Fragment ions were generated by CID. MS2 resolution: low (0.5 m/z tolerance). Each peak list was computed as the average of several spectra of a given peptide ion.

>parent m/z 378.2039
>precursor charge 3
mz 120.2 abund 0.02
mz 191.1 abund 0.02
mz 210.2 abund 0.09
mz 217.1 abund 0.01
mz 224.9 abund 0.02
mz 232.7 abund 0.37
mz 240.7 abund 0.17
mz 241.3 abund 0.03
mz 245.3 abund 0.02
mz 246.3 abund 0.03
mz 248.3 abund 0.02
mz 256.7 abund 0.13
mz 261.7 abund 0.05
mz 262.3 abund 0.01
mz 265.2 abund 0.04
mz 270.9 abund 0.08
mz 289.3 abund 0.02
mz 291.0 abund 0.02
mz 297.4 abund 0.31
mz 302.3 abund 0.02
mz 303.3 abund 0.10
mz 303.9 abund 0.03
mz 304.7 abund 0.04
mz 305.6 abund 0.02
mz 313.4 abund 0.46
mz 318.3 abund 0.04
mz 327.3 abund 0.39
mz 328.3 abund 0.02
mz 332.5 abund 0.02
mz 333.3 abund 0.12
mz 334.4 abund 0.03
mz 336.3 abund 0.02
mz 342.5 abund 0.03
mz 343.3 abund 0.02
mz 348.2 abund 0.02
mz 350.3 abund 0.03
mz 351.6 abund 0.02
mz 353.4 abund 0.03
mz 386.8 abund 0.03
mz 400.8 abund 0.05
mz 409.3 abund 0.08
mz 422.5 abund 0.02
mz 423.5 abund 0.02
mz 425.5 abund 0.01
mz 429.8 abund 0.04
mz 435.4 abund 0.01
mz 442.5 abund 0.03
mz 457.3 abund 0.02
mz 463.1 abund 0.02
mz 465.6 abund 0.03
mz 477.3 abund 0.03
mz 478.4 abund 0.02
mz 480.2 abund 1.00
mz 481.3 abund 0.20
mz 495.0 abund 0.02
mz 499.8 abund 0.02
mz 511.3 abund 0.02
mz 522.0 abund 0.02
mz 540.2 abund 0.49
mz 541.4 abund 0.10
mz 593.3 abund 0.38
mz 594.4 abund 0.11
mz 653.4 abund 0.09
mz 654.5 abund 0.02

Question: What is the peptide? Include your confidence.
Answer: THGIMIFWK
Posterior probability: 0.95

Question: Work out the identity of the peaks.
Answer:
y3^2+	240.7
b5^2+	270.9
y4^2+	297.4
b6^2+	327.3
y2	333.3
b7^2+	400.8
b4	409.3
y3	480.2
y3 13C	481.3
b5	540.2
y4	593.3
y4 13C	594.4
b6	653.4
b6 13C	654.5

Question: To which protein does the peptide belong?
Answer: Probable RNA exonuclease C9B6.11c (SPBC9B6.11c, Q9Y7M8), residues 201 to 209.